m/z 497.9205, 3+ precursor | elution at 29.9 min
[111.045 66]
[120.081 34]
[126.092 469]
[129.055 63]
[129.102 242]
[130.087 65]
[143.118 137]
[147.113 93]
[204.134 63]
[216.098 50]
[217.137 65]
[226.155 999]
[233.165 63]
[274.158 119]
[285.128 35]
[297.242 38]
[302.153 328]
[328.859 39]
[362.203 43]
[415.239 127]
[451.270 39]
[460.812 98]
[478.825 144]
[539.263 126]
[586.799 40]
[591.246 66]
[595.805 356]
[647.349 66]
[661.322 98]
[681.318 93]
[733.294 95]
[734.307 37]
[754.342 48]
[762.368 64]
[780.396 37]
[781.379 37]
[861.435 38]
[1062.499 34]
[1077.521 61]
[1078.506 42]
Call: (ac)-KMISEVDREGTGK
Assignment confidence: 98%
Not ruled out: none
PTMs: acetylation on the N-terminus
Theoretical neutral mass: 1490.7399 Da
Error: -0.1 ppm
Intensity explained: 45%
Source protein: Centrin-1 (CETN1, Q12798)
Position in protein: 71-83
Species: Homo sapiens
Annotation: 129.102 y1-H2O, 130.087 y1-NH3, 143.118 a1, 147.113 y1, 204.134 y2, 216.098 int. GTG, 274.158 a2, 285.128 b2-NH3, 302.153 b2, 362.203 y4, 415.239 b3, 539.263 y10^2+, 586.799 y11-H2O^2+, 595.805 y11^2+, 647.349 y6, 661.322 y12^2+, 762.368 y7, 861.435 y8, 1077.521 y10

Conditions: Biological source: Homo sapiens. Protease for the digest: trypsin. Fragmented by HCD.